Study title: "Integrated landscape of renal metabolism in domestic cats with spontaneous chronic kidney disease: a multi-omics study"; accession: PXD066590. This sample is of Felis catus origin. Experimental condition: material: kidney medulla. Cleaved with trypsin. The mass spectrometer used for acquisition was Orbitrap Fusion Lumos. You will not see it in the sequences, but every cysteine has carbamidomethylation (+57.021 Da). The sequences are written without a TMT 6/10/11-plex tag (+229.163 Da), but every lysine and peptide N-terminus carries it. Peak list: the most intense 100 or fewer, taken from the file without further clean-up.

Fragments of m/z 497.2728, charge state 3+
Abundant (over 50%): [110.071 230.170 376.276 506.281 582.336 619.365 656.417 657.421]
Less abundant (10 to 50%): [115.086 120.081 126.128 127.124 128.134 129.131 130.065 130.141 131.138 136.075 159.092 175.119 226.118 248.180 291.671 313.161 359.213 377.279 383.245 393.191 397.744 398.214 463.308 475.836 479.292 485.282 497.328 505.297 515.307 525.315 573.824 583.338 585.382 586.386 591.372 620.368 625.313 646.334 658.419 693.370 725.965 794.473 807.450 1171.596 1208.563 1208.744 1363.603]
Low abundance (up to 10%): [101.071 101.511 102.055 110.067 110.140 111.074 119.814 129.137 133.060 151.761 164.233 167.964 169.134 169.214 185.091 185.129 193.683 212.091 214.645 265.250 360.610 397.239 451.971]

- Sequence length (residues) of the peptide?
  The peptide is 11 residues long.

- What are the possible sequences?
  1. EFLPQGPVAM(ox)R, 0.98

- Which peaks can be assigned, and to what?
  101.071 imm. Q, 102.055 imm. E, 120.081 imm. F, 126.128 reporter, 127.124 reporter, 128.134 reporter, 129.131 reporter, 129.137 reporter, 130.141 reporter, 131.138 reporter, 175.119 y1+, 230.170 whole tag, 359.213 b1+, 393.191 y3+, 506.281 b2+, 525.315 y5-CH4SO+, 582.336 y6-CH4SO+, 583.338 y6-CH4SO+ isotope, 591.372 a3+, 619.365 b3+, 620.368 b3+ isotope, 646.334 y6+, 807.450 y8-CH4SO+

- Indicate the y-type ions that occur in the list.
  y1, y3 and y6.

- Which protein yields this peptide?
  AU RNA binding methylglutaconyl-CoA hydratase (AUH, A0ABI7WWN2), residues 277 to 287.

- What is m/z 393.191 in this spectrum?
  The identity of the m/z 393.191 peak is y3+: the last 3 residues (AMR), charge 1+.